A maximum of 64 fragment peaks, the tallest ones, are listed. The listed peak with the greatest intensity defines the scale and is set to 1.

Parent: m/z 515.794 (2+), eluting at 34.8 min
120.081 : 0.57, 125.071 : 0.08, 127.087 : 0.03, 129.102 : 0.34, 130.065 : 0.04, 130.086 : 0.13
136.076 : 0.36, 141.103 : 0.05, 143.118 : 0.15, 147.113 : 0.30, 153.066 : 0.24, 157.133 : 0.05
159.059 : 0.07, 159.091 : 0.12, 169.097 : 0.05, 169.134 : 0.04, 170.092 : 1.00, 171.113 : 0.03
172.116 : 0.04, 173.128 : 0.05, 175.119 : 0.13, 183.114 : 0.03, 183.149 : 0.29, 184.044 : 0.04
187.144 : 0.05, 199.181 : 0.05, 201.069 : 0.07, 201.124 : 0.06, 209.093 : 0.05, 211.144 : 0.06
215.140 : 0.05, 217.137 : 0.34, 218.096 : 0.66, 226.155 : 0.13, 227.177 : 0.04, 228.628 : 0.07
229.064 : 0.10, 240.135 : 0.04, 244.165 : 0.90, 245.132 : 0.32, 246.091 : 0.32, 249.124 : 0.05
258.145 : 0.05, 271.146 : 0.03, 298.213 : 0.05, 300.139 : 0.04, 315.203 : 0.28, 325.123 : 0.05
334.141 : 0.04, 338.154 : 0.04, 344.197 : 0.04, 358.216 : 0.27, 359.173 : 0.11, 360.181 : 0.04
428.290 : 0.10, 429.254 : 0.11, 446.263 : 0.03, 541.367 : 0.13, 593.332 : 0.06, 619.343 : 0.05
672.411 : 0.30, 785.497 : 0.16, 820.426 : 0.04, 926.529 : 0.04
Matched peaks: y1-H2O 129.102; y1-NH3 130.086; y1 147.113; a2 218.096; y2-H2O 226.155; b2-NH3 229.064; y2 244.165; b2 246.091; internal-ILA 298.213; y3 315.203; internal-IMI 358.216; b3 359.173; y4 428.290; internal-MILA 429.254; y5 541.367; y6 672.411; y7 785.497
Sequence: NMIMILAPK, very high
Elemental formula: C46H83N11O11S2
Cleavages seen: 7 of 8
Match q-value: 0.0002
Neutral mass: 1029.573 Da

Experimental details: Digestion of the proteins employed trypsin. Mass spectrometer Q Exactive HF, fragmentation HCD.